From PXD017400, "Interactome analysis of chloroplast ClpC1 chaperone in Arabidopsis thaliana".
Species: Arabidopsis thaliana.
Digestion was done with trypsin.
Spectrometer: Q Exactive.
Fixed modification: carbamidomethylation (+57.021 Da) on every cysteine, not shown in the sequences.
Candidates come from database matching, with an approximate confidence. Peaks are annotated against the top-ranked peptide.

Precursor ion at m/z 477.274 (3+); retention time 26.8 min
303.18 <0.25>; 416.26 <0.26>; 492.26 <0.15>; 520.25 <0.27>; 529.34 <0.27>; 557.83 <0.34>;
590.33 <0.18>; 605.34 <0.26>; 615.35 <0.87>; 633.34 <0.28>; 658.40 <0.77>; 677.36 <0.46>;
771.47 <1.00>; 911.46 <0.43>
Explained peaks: 771.47 [y7], 615.35 [y12 2+], 658.40 [y6], 557.83 [y11 2+], 529.34 [y5], 416.26 [y4]
Assignment: SLDSAGKIEILAGR
ID confidence: high
Modifications: none | Formula: C61H108N18O21 | Calculated monoisotopic mass: 1428.7936 Da | Intensity explained: 61% | Bonds covered: 6 of 13 | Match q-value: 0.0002 | Measured neutral mass: 1428.800 Da | Order not fixed by the main ion series: S1-L2, S4-K7, L11-R14